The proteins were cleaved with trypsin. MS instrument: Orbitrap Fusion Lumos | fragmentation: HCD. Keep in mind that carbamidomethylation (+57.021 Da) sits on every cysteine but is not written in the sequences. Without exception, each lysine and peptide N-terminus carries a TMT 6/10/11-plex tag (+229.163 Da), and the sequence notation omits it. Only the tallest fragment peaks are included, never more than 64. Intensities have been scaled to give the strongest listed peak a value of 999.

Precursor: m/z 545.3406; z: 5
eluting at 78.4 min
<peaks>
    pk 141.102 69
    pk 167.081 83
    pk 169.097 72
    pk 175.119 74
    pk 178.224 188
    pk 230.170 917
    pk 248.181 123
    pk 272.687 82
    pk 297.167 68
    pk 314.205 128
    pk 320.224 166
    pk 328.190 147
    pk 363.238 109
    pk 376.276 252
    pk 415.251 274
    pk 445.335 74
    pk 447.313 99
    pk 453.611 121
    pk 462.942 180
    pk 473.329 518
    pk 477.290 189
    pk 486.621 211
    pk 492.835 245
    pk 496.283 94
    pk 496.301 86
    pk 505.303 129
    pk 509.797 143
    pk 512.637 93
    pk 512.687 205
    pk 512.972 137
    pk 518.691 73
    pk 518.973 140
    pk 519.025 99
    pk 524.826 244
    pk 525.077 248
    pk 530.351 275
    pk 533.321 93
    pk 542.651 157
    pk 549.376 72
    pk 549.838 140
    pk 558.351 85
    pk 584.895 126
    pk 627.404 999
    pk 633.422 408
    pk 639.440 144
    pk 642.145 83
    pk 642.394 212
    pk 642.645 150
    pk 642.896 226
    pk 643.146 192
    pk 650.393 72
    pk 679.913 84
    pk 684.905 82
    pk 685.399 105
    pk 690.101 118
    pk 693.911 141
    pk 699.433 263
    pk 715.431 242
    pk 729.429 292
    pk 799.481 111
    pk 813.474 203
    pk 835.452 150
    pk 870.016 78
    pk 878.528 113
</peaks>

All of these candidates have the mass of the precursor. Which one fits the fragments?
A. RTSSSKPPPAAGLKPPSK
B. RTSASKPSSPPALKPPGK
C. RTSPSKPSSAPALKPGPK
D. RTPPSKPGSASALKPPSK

Option: C; peptide: RTSPSKPSSAPALKPGPK. The b and y ions that match come to 2 for A, 15 for B, 20 for C and 3 for D.

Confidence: almost certain
Fragment ions: 141.10 = int. AP-CO, 169.10 = int. AP, 230.17 = tag ion, 314.21 = y4 2+, 376.28 = y1, 462.94 = b9 3+, 473.33 = y2, 486.62 = b10 3+, 492.84 = y5 2+, 518.97 = b11 3+, 530.35 = y3, 542.65 = b12 3+, 549.38 = y6 2+, 549.84 = b6-NH3 2+, 558.35 = b6 2+, 584.90 = y7 2+, 627.40 = y4, 633.42 = y8 2+, 639.44 = int. PALK, 650.39 = b8 2+, 684.91 = b9-H2O 2+, 685.40 = b9-NH3 2+, 693.91 = b9 2+, 699.43 = b14 3+, 729.43 = b10 2+, 813.47 = b12 2+, 870.02 = b13 2+